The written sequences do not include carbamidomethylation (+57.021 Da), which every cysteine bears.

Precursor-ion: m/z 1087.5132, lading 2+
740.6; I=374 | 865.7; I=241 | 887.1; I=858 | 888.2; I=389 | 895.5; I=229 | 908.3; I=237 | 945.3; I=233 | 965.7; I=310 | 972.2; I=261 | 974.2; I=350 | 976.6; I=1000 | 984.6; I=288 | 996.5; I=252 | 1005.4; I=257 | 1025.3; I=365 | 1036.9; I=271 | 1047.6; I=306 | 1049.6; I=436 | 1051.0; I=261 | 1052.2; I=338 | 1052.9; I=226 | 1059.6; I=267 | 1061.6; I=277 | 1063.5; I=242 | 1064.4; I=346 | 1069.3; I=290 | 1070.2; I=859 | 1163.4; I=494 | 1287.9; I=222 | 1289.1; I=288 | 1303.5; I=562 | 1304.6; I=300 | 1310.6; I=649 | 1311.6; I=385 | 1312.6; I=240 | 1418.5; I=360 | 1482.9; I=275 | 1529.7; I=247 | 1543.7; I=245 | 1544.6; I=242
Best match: GGLAQGQGSN[Deamidated]GAGLEAAMDIAER
Probability: 0.20
Next best: M[Oxidation]NCHFVLGFYVCWRLR 0.10
The evidence is split between these peptides.
Annotation (first sequence):
- 1005.4: y9
- 1303.5: y13
- 1418.5: y14
- 974.2: y20^2+
- 1543.7: a18
- 1304.6: y13 13C

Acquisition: Taxonomy: Ceratopteris richardii. Recorded for this sample: run type: fraction series; material: frond extract; extract: native extract, size exclusion chromatography. Protein digestion was performed with trypsin. Note that the instrument was Orbitrap Fusion. The fragment scans are low resolution (about ±0.5 m/z).